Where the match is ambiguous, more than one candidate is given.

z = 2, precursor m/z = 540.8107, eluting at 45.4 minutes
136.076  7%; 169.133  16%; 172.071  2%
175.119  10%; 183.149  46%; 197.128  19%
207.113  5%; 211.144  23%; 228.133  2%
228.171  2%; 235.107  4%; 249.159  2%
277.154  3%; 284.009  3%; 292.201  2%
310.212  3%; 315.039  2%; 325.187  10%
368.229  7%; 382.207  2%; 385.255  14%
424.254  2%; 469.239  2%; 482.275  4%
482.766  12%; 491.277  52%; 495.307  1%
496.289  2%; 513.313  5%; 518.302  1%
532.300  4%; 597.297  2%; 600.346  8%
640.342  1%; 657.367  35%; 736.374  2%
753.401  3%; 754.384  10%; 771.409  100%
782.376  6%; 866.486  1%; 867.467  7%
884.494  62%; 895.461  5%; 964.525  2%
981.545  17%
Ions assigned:
- y7, 771.409
- y8, 884.494
- y9++, 491.277
- internal-PL-CO, 183.149
- y6, 657.367
- internal-PL, 211.144
- b2, 197.128
- y9, 981.545
- a2, 169.133
- y3, 385.255
- y9-NH3++, 482.766
- y7-NH3, 754.384
- internal-PLN, 325.187
- y1, 175.119
- y5, 600.346
- y3-NH3, 368.229
- y8-NH3, 867.467
- y4, 513.313
- y9-H2O++, 482.275
- precursor-NH3++, 532.300
- b3, 310.212
- y7-H2O, 753.401
- internal-PLNGSQ, 597.297
- b3-H2O, 292.201
- internal-PLNG, 382.207
- internal-PLNGS, 469.239
- y9-NH3, 964.525
- b4, 424.254
- internal-NG, 172.071
- y4-NH3, 496.289
- internal-LN, 228.133
- y8-H2O, 866.486
- y6-NH3, 640.342
- y4-H2O, 495.307
Proposed peptides:
1. VPLNGSQPIR (0.99)
Modifications: none
Formula: C47H81N15O14
Calculated monoisotopic mass: 1079.6087 Da
Precursor error: -1.8 ppm
Organism: Homo sapiens
Stretches of unproven order: P8-I9

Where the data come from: Sample source (organism): Homo sapiens. The fragments were produced by HCD.